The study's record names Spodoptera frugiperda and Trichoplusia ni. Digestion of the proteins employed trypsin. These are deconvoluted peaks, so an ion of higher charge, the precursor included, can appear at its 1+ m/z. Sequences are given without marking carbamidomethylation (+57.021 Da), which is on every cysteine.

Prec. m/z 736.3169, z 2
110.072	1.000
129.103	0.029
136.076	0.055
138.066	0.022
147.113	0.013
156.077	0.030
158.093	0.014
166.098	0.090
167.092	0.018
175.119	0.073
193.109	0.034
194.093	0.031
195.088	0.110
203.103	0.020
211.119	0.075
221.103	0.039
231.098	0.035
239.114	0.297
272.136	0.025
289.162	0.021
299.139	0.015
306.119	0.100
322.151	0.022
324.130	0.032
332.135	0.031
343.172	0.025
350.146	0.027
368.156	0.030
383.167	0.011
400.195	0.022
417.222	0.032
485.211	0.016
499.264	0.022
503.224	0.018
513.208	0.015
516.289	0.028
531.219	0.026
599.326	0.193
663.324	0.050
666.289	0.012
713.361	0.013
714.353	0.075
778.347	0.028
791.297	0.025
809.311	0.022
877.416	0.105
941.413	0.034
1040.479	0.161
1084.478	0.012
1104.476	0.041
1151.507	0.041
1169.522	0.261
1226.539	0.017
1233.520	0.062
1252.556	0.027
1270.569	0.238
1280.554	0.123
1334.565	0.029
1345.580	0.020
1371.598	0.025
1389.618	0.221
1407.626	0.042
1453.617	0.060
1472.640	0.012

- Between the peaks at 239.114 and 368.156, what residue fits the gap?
  Spacing 129.042 -> glutamate (E), residue mass 129.043.

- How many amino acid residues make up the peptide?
  Residue count: 11.

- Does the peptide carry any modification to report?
  Yes. Mods: oxidation on M7.

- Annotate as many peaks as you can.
  175.119,y1
289.162,y2
417.222,y3
516.289,y4
663.324,y5
778.347,y6
941.413,y7
1104.476,y8
1233.520,y9
1334.565,y10
239.114,b2
368.156,b3
531.219,b4
809.311,b6
158.093,y1-17
272.136,y2-17
400.195,y3-17
499.264,y4-17
599.326,y5-64
714.353,y6-64
877.416,y7-64
1040.479,y8-64
1169.522,y9-64
1270.569,y10-64
221.103,b2-18
350.146,b3-18
513.208,b4-18
791.297,b6-18
211.119,a2
503.224,a4
203.103,internal TE-28
231.098,internal TE
110.072,Imm-H
136.076,Imm-Y

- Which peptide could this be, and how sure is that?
  1) HTEYYDM[Oxidation]VQNR, 99%

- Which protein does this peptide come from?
  5'-nucleotidase (LOC118281680, A0A9R0DKA3, Spodoptera frugiperda), residues 224 to 234 (not unique: other genes encoding it, 1).

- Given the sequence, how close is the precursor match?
  From the calculated m/z, 736.3172, an error of -0.4 ppm follows.